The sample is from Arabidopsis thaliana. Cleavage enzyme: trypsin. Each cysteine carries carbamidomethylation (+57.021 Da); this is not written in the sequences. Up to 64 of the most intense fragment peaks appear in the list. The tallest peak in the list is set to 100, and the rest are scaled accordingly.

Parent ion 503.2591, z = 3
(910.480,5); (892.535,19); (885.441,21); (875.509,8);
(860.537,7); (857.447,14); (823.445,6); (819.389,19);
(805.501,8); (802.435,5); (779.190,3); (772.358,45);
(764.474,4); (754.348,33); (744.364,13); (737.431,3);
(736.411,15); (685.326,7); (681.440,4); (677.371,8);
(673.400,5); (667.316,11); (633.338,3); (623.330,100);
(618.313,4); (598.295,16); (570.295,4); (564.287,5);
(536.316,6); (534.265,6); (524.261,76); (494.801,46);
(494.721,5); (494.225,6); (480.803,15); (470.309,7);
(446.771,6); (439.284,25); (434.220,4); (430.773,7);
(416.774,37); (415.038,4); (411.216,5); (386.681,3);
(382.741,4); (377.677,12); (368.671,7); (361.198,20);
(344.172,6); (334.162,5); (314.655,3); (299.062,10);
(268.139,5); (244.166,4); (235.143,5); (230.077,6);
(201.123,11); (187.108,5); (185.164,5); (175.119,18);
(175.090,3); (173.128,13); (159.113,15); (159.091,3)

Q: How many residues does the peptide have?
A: 12 residues in total.

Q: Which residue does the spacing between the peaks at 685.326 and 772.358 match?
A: Delta = 87.032; match: serine (S) (residue mass 87.032).

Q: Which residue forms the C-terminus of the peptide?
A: R, arginine.

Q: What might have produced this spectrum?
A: QRPSESSIVYWR
Certainty: 98%

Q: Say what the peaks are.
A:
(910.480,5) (y7); (892.535,19) (?); (885.441,21) (b8); (875.509,8) (?);
(860.537,7) (?); (857.447,14) (a8); (823.445,6) (y6); (819.389,19) (?);
(805.501,8) (?); (802.435,5) (?); (779.190,3) (?); (772.358,45) (b7);
(764.474,4) (?); (754.348,33) (b7-H2O); (744.364,13) (a7); (737.431,3) (?);
(736.411,15) (y5); (685.326,7) (b6); (681.440,4) (?); (677.371,8) (?);
(673.400,5) (?); (667.316,11) (b6-H2O); (633.338,3) (?); (623.330,100) (y4);
(618.313,4) (?); (598.295,16) (b5); (570.295,4) (a5); (564.287,5) (?);
(536.316,6) (?); (534.265,6) (?); (524.261,76) (y3); (494.801,46) (?);
(494.721,5) (?); (494.225,6) (?); (480.803,15) (?); (470.309,7) (?);
(446.771,6) (?); (439.284,25) (?); (434.220,4) (b8-H2O²⁺); (430.773,7) (?);
(416.774,37) (?); (415.038,4) (?); (411.216,5) (?); (386.681,3) (b7²⁺);
(382.741,4) (?); (377.677,12) (b7-H2O²⁺); (368.671,7) (?); (361.198,20) (y2);
(344.172,6) (y2-NH3); (334.162,5) (b6-H2O²⁺); (314.655,3) (?); (299.062,10) (?);
(268.139,5) (b2-NH3); (244.166,4) (?); (235.143,5) (?); (230.077,6) (?);
(201.123,11) (internal SI); (187.108,5) (?); (185.164,5) (?); (175.119,18) (y1);
(175.090,3) (?); (173.128,13) (internal SI-CO); (159.113,15) (?); (159.091,3) (imm(W))

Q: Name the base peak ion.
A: The peak at m/z 623.330 is the ion y4, which here means the last 4 residues (VYWR), charge 1+.